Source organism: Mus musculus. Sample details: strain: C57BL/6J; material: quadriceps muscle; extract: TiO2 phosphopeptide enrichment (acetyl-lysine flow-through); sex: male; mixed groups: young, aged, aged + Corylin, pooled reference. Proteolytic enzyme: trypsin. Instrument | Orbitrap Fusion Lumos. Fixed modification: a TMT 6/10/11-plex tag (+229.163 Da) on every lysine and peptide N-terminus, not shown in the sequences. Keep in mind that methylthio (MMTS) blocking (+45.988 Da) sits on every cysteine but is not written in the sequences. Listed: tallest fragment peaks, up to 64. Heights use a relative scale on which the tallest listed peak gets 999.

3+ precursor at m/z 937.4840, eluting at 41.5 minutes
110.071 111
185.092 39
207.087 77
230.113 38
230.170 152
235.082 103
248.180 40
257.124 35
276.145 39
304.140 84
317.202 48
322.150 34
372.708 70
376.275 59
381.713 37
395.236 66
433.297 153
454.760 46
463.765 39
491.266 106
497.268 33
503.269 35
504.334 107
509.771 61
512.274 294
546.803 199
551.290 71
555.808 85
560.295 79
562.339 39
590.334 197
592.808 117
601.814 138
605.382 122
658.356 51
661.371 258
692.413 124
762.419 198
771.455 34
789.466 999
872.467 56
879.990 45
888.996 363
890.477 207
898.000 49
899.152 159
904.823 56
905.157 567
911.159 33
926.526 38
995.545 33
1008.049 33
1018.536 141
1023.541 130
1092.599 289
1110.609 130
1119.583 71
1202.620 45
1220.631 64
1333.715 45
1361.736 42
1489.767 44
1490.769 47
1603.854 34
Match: SSSVATQQTTLSS[Phospho]IPSHPSTAGK - 0.45; SSSVATQQTTLS[Phospho]SIPSHPSTAGK - 0.40; SSSVATQQTTLSSIPS[Phospho]HPSTAGK - 0.05
What each peak is (top candidate):
m/z 110.07: immonium H
m/z 185.09: int PS
m/z 230.11: int TQ
m/z 230.17: whole tag
m/z 257.12: int QQ
m/z 304.14: int PSH-H2O
m/z 317.20: b1+
m/z 322.15: int PSH
m/z 376.28: y1+
m/z 395.24: y6++
m/z 433.30: y2+
m/z 454.76: y7-H2O++
m/z 463.77: y7++
m/z 491.27: b3+
m/z 504.33: y3+
m/z 546.80: y9-H2O++
m/z 555.81: y9++
m/z 562.34: a4+
m/z 590.33: b4+
m/z 605.38: y4+
m/z 661.37: b5+
m/z 692.41: y5+
m/z 762.42: b6+
m/z 771.46: y6-H2O+
m/z 789.47: y6+
m/z 872.47: b7-H2O+
m/z 890.48: b7+
m/z 904.82: precursor-H3PO4+++
m/z 926.53: y7+
m/z 995.55: y8-H2O+
m/z 1018.54: b8+
m/z 1092.60: y9-H2O+
m/z 1110.61: y9+
m/z 1119.58: b9+
m/z 1202.62: b10-H2O+
m/z 1220.63: b10+
m/z 1333.72: b11+
m/z 1489.77: b13-H3PO4+
m/z 1490.77: b13-H3PO4+ isotope